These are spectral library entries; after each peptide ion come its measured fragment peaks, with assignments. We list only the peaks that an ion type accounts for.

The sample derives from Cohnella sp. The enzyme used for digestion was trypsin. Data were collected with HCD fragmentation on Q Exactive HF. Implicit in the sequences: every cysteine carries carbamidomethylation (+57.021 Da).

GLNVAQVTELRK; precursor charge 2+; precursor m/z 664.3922
944.56 | 999 [y8]
285.16 | 837 [b3]
873.52 | 527 [y7]
129.10 | 418 [y1-18]
646.40 | 384 [y5]
745.46 | 368 [y6]
171.11 | 358 [b2]
143.12 | 337 [a2]
147.11 | 308 [y1]
384.23 | 304 [b4]
102.06 | 281 [imm(E)]
579.34 | 245 [y10^2+]
1043.63 | 228 [y9]
356.23 | 195 [a4]
101.07 | 176 [imm(Q)]
455.26 | 160 [b5]
472.78 | 153 [y8^2+]
130.09 | 137 [y1-17]
327.21 | 129 [internal LNV]
416.30 | 123 [y3]
1157.67 | 93 [y10]
927.52 | 92 [y8-17]
112.09 | 84 [imm(R-17)]
522.32 | 82 [y9^2+]
303.22 | 63 [y2]
257.16 | 63 [a3]
545.35 | 60 [y4]
583.32 | 60 [b6]
Confidence: secure, 99%

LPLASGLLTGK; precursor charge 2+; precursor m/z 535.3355
478.79 | 999 [y10^2+]
183.15 | 628 [a2]
746.44 | 618 [y8]
211.14 | 591 [b2]
859.53 | 445 [y9]
675.41 | 298 [y7]
197.13 | 252 [internal LT-18]
282.18 | 157 [internal PLA]
129.10 | 144 [y1-18]
305.18 | 130 [y3]
956.58 | 126 [y10]
215.14 | 107 [internal LT]
588.37 | 101 [y6]
147.11 | 99 [y1]
204.13 | 84 [y2]
157.13 | 67 [internal LA-28]
324.23 | 66 [b3]
130.09 | 65 [y1-17]
143.12 | 62 [internal GL-28]
418.27 | 61 [y4]
185.13 | 52 [internal LA]
469.79 | 49 [y10-18^2+]
395.27 | 42 [b4]
652.40 | 27 [b7]
728.44 | 27 [y8-18]
171.11 | 23 [internal GL]
199.18 | 23 [internal LL-28]
624.41 | 20 [a7]
227.18 | 20 [internal LL]
369.22 | 20 [internal PLAS]
329.18 | 19 [internal LASG]
367.27 | 19 [a4]
Confidence: secure, 99%

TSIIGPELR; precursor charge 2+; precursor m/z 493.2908
571.32 | 999 [y5]
684.41 | 713 [y6]
284.16 | 447 [b3-18]
175.12 | 378 [y1]
189.09 | 223 [b2]
514.31 | 211 [y4]
288.20 | 165 [y2]
302.17 | 156 [b3]
102.06 | 155 [imm(E)]
797.49 | 152 [y7]
161.09 | 145 [a2]
158.09 | 73 [y1-17]
112.09 | 63 [imm(R-17)]
171.08 | 53 [b2-18]
Confidence: secure, 99%